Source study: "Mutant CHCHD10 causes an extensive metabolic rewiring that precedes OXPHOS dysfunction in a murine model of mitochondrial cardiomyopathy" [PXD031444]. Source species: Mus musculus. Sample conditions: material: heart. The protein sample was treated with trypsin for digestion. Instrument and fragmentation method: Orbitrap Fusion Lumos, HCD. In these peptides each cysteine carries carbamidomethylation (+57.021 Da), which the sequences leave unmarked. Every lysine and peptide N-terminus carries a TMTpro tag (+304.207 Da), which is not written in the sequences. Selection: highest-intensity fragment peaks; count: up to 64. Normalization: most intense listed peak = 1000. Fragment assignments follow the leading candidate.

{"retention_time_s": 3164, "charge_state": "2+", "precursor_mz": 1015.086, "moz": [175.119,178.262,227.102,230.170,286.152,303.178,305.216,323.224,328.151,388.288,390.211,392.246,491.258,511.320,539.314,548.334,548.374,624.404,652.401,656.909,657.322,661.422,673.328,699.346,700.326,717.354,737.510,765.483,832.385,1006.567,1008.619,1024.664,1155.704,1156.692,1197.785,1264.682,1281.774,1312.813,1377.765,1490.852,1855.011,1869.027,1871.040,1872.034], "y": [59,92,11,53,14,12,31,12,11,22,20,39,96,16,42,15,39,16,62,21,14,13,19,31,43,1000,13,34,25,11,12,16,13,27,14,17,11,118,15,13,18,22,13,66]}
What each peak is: y1 +R (175.12) | y2 +Q (303.18) | y3 +S (390.21) | y4 +T (491.26) | y6 +PE (717.35) | y7 +D (832.39) | y8 +K (1264.68) | y9 +L (1377.77) | y10 +L (1490.85) | b1 +S (392.25) | b2 +F (539.31) | b3 +L (652.40) | b4 +L (765.48) | b5 +K (1197.79) | b6 +D (1312.81) | b6++ (656.91) | y2-NH3 (286.15) | y6-H2O (699.35) | y6-NH3 (700.33) | a2 (511.32) | a3 (624.40) | prec-NH3++ (1006.57) | int. PE (227.10) | int. PET (328.15) | int. KD (548.33) | int. LKD (661.42) | tag ion (305.22)
First choice: SFLLKDPETSQR - 99%
Mods: only the fixed ones | Theoretical neutral mass: 2028.1501 Da | Intensity explained: 80% | Backbone bonds with an ion: 10 of 11 | Source protein: Serine hydroxymethyltransferase, mitochondrial (Shmt2, Q9CZN7) | Residues: 470-481 | Species: Mus musculus | Observed mass: 2028.157 Da | Stretches of unproven order: P7-E8